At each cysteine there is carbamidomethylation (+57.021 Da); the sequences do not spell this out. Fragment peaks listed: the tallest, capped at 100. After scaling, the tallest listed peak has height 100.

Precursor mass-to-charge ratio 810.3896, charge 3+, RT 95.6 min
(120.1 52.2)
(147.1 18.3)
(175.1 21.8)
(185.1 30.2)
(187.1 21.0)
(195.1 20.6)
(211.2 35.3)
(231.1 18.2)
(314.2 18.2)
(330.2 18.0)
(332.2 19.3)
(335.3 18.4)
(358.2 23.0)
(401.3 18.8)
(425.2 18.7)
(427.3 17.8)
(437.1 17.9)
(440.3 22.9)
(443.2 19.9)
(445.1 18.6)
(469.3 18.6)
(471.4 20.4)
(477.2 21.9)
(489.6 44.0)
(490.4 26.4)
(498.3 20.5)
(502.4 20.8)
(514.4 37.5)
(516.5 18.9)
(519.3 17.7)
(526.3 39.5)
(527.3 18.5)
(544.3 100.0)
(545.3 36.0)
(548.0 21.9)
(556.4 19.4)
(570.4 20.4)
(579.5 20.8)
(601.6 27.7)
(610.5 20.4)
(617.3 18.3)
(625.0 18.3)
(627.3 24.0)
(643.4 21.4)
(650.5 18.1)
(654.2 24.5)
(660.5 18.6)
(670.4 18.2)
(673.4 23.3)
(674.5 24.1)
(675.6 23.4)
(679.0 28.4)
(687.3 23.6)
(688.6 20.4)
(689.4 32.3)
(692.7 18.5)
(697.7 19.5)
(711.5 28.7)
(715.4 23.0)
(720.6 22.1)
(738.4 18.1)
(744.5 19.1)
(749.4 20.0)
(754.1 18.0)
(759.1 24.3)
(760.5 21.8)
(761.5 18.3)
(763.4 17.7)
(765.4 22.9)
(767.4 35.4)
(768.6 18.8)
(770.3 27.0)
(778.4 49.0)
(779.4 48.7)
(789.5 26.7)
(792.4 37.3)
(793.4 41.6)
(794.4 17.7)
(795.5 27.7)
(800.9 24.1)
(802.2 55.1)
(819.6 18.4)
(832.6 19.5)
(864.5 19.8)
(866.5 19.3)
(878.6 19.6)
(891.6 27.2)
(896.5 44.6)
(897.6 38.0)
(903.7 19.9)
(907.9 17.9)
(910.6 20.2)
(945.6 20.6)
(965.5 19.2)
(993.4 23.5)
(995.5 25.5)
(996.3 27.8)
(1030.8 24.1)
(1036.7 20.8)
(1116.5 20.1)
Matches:
1) HGYSVPPGTVAEDEVLPLFTDDA 99%
Formula: C109H161N25O38
Mass error: +1.5 ppm
Intensity explained: 22%
Bond coverage: 10 of 22
Protein: Translation initiation factor eIF2B subunit gamma (TGME49_216260, A0A125YNU3)
Position in protein: 503-525
Observed mass: 2428.147 Da
Residues whose order the peaks leave open: H1-G2, S4-V5, A11-E14, P17-A23
Peak identities:
120.1 immonium F
187.1 y2-H2O
195.1 b2
358.2 b3
498.3 b10(2+)
526.3 b5-H2O
527.3 b5-H2O iso1
544.3 b5
545.3 b5 iso1
720.6 b14(2+)
738.4 b7
778.4 y7
795.5 b8
891.6 y8
896.5 b9
995.5 b10

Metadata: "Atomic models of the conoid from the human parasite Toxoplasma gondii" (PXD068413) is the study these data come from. Sampled organism(s): Toxoplasma gondii. Digestion of the proteins employed trypsin. What were the spectra measured on? Orbitrap Eclipse. Expect fragment mass errors of up to 0.5 m/z.